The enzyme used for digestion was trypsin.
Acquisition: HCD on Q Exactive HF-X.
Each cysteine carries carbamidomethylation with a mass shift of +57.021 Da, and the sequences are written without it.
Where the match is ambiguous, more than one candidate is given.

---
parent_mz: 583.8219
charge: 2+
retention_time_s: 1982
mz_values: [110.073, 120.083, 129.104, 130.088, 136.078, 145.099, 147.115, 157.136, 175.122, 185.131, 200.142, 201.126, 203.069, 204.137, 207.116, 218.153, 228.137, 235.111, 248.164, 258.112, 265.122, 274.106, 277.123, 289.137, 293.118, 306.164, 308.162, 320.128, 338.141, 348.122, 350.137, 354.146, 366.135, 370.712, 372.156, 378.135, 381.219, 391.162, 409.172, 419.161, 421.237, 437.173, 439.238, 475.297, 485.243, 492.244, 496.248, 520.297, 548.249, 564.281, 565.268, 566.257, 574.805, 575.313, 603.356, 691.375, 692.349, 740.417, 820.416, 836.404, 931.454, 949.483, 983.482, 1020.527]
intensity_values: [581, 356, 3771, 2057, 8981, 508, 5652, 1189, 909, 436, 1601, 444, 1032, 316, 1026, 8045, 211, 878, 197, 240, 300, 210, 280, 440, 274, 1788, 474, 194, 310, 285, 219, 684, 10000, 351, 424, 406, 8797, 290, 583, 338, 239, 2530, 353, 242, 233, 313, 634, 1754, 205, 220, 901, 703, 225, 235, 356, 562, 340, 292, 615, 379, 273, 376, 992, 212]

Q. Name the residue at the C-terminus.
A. Residue: lysine (K).

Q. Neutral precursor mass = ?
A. That works out to 1165.629 Da: (m/z − 1.00728) × 2.

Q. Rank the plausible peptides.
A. [Gln->pyro-Glu]-QLTTHQSGLAK
Confidence: 0.99
Competing matches: n/a

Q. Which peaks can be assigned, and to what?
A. 218.15 [y2] | 147.12 [y1] | 129.10 [y1-H2O] | 130.09 [y1-NH3] | 200.14 [y2-H2O] | 207.12 [b2-H2O] | 110.07 [imm. H] | 308.16 [b3-H2O] | 201.13 [y2-NH3] | 836.40 [b8] | 949.48 [b9] | 603.36 [y6] | 370.71 [y7++] | 692.35 [b6] | 740.42 [y7] | 475.30 [y5] | 421.24 [y8++] | 575.31 [precursor-NH3++] | 564.28 [b5] | 1020.53 [b10]

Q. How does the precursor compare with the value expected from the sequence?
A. Against the calculated m/z of 583.8118, the error is +17.2 ppm.